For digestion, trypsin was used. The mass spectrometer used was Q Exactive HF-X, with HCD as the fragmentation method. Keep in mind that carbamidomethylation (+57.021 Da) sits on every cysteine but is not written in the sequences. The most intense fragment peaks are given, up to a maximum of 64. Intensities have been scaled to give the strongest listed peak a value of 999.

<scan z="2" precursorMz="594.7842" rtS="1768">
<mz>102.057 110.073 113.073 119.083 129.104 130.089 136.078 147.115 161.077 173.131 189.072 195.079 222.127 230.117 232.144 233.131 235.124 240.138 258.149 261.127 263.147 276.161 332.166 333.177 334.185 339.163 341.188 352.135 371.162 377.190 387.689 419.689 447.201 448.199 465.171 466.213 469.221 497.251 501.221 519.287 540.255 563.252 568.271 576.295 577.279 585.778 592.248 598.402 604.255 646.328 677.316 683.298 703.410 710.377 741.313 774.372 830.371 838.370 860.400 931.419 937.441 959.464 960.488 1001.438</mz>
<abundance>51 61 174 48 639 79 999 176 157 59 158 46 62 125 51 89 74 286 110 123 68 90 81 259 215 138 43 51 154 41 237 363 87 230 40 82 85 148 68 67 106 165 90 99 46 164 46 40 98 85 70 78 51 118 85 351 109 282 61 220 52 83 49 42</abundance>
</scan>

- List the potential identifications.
  EKTFDYEEK 0.99

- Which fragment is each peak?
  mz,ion
136.078,imm(Y)
129.104,y1-H2O
240.138,b2-H2O
448.199,b7-H2O++
931.419,y7
147.115,y1
585.778,prec-H2O++
258.149,b2
830.371,y6
276.161,y2
568.271,y4
466.213,y7++
130.089,y1-NH3
683.298,y5
102.057,a1
341.188,b3-H2O
Probable second peptide in the scan: GMYPHYM(+15.99)M(+15.99)K (2+), giving b2 189.072, b3 352.135, y4 604.255, y5 741.313, y6 838.370, y7 1001.438